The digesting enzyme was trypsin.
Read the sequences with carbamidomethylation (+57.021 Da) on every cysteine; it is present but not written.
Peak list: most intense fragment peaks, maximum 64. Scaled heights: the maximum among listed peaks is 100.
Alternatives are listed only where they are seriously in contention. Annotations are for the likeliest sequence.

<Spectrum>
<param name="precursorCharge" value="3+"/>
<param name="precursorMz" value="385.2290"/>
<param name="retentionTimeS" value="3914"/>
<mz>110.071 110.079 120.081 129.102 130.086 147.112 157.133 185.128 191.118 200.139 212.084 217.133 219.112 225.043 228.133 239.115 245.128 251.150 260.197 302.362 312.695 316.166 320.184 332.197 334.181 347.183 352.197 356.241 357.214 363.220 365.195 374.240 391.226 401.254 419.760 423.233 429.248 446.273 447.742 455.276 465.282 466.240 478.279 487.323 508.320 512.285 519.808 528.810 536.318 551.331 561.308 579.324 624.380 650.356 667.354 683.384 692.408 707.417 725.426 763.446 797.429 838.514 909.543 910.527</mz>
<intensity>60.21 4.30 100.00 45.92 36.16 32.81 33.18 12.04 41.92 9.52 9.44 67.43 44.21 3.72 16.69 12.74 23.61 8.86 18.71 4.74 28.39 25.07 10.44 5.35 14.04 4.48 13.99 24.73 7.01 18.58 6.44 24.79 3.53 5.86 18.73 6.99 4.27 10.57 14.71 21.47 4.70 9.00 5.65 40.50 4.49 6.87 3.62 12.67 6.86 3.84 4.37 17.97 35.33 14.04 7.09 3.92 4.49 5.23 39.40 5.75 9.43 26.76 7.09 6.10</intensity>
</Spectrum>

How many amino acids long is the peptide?
Peptide length = 10 residues.

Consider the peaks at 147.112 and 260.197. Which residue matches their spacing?
The spacing comes out at 113.085. That corresponds to leucine or isoleucine (L/I), residue mass 113.084.

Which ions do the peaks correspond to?
y1 at 147.11 | y2 at 260.20 | y3 at 374.24 | y4 at 487.32 | y5 at 624.38 | y5 2+ at 312.70 | y6 at 725.43 | y6 2+ at 363.22 | y7 at 838.51 | y7 2+ at 419.76 | y8 at 909.54 | y8 2+ at 455.28 | y9 2+ at 528.81 | b2 at 245.13 | b3 at 316.17 | b4 at 429.25 | b6 at 667.35 | b6 2+ at 334.18 | b8 2+ at 447.74 | y1-H2O at 129.10 | y1-NH3 at 130.09 | y3-NH3 at 357.21 | y6-H2O at 707.42 | y8-H2O 2+ at 446.27 | y9-H2O 2+ at 519.81 | b5-H2O at 512.29 | a2 at 217.13 | a4 at 401.25 | internal AL-CO at 157.13 | internal AL at 185.13 | internal FA-CO at 191.12 | internal LN-CO at 200.14 | internal FA at 219.11 | internal LN at 228.13 | internal TH at 239.12 | internal HL at 251.15 | internal FAL at 332.20 | internal LTH at 352.20 | internal HLN at 365.20 | internal ALTH at 423.23 | internal LTHL at 465.28 | internal THLN at 466.24 | internal HLNL at 478.28 | immonium H at 110.07 | immonium F at 120.08

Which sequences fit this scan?
PFALTHLNLK
Assignment confidence: 0.99

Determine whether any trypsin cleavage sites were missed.
No missed sites.

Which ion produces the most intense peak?
m/z 120.081 is identified as immonium F, representing the immonium ion of phenylalanine.

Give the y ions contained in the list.
y1, y2, y3, y4, y5, y6, y7, y8 and y9.

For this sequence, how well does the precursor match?
theoretical_mz=385.2291; error=-0.3 ppm.